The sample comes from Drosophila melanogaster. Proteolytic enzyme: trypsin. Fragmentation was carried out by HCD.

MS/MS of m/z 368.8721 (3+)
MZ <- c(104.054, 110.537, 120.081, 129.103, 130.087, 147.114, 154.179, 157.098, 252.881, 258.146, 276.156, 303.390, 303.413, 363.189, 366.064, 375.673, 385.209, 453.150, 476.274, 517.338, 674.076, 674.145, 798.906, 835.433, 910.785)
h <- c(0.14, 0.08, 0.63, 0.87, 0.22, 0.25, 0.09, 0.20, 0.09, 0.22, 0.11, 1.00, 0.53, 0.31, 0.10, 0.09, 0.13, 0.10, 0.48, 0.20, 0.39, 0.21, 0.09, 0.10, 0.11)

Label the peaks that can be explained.
147.114,y1 +K
276.156,y2 +E
363.189,y3 +S
476.274,y4 +I
835.433,y7 +DMI
157.098,b2 +GV
385.209,b4 +ID
130.087,y1-NH3
258.146,y2-H2O
129.103,a2
104.054,immonium M

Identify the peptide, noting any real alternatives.
GVIDMIISEK
Match probability: 99%

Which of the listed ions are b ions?
b2 and b4.

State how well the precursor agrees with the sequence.
The computed m/z is 368.8705; the error is therefore +4.4 ppm.